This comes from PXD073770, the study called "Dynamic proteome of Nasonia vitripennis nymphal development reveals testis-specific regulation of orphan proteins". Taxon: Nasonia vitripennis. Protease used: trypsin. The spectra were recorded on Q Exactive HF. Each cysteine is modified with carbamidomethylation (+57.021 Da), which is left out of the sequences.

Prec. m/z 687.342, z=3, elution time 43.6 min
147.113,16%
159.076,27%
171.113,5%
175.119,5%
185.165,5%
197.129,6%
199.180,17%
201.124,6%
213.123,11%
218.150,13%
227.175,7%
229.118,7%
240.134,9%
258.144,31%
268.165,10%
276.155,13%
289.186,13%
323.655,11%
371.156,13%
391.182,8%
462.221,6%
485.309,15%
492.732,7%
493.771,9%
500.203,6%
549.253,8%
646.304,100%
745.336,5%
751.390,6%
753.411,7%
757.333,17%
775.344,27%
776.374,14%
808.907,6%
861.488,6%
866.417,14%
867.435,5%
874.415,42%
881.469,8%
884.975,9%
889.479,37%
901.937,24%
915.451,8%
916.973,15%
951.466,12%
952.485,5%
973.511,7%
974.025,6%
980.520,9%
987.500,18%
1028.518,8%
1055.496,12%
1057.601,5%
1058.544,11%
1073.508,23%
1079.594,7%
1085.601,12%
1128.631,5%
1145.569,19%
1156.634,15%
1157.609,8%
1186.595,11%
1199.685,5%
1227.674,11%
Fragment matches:
* 147.113 = y1+
* 276.155 = y2+
* 391.182 = y3+
* 462.221 = y4+
* 549.253 = y5+
* 646.304 = y6+
* 323.655 = y6++
* 775.344 = y7+
* 874.415 = y8+
* 987.500 = y9+
* 1058.544 = y10+
* 1145.569 = y11+
* 751.390 = y14++
* 808.907 = y15++
* 866.417 = y16++
* 901.937 = y17++
* 951.466 = y18++
* 159.076 = b2+
* 258.144 = b3+
* 1073.508 = b11+
* 1186.595 = b12+
* 757.333 = y7-H2O+
* 240.134 = b3-H2O+
* 492.732 = b10-H2O++
* 1055.496 = b11-H2O+
* 171.113 = int AV
* 201.124 = int VE-CO
* 229.118 = int VE
* 371.156 = int PSAD
* 500.203 = int PSADE
Assignment: SAVADDVEKSAIVEPSADEK
Estimated confidence: 99%
Other possibilities: none
Chemical formula: C86H142N22O36
Calculated monoisotopic mass: 2058.9957 Da
Explained intensity: 61%
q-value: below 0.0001
Source protein: Uncharacterized protein (A0A7M7Q3P4)
Position in protein: 216-235
Taxon: Nasonia vitripennis